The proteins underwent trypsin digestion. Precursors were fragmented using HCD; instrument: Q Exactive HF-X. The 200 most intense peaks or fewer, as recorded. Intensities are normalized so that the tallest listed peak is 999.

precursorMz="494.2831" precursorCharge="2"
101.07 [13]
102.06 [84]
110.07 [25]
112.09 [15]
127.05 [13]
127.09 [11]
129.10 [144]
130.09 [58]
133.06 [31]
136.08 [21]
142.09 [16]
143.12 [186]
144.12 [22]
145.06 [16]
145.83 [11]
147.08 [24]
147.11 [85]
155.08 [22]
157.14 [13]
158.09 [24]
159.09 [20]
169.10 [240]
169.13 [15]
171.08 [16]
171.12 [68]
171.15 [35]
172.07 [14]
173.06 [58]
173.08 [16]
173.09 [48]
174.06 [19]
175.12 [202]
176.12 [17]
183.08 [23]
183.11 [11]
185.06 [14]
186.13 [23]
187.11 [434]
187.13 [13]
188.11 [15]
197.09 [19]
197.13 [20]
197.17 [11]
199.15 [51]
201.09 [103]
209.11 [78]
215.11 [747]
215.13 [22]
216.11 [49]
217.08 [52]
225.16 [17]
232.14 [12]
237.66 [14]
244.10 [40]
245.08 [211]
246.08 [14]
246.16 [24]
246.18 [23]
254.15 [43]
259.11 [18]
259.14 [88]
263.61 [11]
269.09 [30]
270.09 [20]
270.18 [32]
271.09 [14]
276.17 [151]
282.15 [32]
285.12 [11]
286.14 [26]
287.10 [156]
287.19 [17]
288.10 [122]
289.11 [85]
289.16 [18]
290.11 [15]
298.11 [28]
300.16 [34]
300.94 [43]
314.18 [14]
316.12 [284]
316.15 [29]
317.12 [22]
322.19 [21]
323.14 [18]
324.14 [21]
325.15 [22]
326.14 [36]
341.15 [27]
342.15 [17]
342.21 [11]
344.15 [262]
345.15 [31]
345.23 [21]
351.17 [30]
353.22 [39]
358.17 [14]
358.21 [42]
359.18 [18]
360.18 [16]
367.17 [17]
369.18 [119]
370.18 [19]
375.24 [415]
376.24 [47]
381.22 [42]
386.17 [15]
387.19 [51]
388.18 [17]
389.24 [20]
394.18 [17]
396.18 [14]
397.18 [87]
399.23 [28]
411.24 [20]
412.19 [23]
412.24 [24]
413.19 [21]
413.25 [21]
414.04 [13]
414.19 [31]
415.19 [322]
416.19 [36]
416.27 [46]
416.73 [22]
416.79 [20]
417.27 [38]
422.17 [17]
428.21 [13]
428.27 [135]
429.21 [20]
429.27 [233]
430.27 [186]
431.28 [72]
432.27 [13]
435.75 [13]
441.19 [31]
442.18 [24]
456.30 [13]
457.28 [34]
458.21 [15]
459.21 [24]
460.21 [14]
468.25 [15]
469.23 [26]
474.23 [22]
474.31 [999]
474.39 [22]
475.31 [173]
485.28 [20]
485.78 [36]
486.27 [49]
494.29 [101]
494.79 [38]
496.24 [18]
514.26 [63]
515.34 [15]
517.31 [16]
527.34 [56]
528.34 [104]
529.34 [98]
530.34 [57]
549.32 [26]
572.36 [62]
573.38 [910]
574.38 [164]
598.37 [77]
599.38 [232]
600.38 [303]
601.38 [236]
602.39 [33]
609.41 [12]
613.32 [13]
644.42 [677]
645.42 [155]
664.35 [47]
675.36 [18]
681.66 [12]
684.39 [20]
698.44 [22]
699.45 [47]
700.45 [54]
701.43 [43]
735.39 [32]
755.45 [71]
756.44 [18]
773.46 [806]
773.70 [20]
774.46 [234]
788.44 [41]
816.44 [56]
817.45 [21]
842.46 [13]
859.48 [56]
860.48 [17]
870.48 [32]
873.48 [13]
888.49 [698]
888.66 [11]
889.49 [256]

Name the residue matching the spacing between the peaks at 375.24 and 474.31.
Observed difference: 99.07. Matching residue: valine (V). Residue mass: 99.07.

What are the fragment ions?
- y1 +R, 175.12
- y2 +T, 276.17
- y3 +V, 375.24
- y4 +V, 474.31
- y4(2+), 237.66
- y5 +V, 573.38
- y5(2+), 287.19
- y6 +A, 644.42
- y7 +E, 773.46
- y8 +D, 888.49
- b2 +VD, 215.11
- b3 +E, 344.15
- b4 +A, 415.19
- b5 +V, 514.26
- y1-17, 158.09
- y2-17, 259.14
- y3-17, 358.21
- y4-18, 456.30
- y4-17, 457.28
- y7-18, 755.45
- y8-18, 870.48
- y8-18(2+), 435.75
- b2-18, 197.09
- b3-18, 326.14
- b4-18, 397.18
- b5-18, 496.24
- a2, 187.11
- a3, 316.15
- precursor-18(2+), 485.28
- internal AV-28, 143.12
- internal AV, 171.12
- internal VV-28, 171.15
- internal EA-28, 173.09
- internal EA-18, 183.08
- internal VV, 199.15
- internal EA, 201.09
- internal DE-28, 217.08
- internal DE, 245.08
- internal AVV, 270.18
- internal EAV-18, 282.15
- internal DEA-18, 298.11
- internal EAV, 300.16
- internal DEA, 316.12
- internal EAVV, 399.23
- immonium E, 102.06
- immonium R-17, 112.09
- internal AV-28 13C, 144.12
- y1 13C, 176.12
- a2 13C, 188.11
- b2 13C, 216.11
- internal DE 13C, 246.08
- internal DEA 13C, 317.12
- b3 13C, 345.15
- y3 13C, 376.24
- b4 13C, 416.19
- y4 13C, 475.31
- y5 13C, 574.38
- y6 13C, 645.42
- y7 13C, 774.46
- y8 13C, 889.49

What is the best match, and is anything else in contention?
VDEAVVVTR [99%]

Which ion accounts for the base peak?
The m/z 474.31 peak is y4, meaning the last 4 residues (VVTR), charge 1+.